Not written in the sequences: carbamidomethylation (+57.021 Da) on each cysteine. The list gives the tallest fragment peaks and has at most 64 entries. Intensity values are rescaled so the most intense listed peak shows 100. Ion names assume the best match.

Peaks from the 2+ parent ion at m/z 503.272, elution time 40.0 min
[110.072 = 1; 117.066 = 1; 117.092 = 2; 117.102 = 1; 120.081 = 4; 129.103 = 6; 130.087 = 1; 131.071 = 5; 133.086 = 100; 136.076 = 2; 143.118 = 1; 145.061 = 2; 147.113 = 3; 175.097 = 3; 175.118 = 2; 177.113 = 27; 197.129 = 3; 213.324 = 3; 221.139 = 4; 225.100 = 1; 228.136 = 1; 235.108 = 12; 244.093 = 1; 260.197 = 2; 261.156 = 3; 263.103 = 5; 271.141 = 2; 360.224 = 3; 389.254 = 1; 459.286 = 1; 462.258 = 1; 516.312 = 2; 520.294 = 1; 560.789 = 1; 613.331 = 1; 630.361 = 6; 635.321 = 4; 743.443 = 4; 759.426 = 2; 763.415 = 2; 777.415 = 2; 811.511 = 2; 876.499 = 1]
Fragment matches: {"147.113": "y1 +K", "261.156": "y2 +N", "360.224": "y3 +V", "516.312": "y5 +GV", "630.361": "y6 +N", "743.443": "y7 +I", "263.103": "b2 +DF", "129.103": "y1-H2O", "130.087": "y1-NH3", "613.331": "y6-NH3", "235.108": "a2", "120.081": "immonium F"}
Top candidate: DFINGVVNK (confidence 99%)
Elemental formula: C45H72N12O14
Calculated monoisotopic mass: 1004.5291 Da
Intensity explained: 22%
Backbone bonds with an ion: 6 of 8
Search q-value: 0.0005
Protein: Uncharacterized protein col6a3 isoform X1 (col6a3, A0AC58GGD6)
Position in protein: 460-468
Species: Danio rerio
Measured neutral mass: 1004.529 Da
Order not shown by the fragments: D1-F2, G5-V6

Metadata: The sample originates from Danio rerio. Conditions of this sample: material: gastrointestinal tract. The protein sample was treated with trypsin for digestion. Run on Q Exactive HF, fragmented with HCD.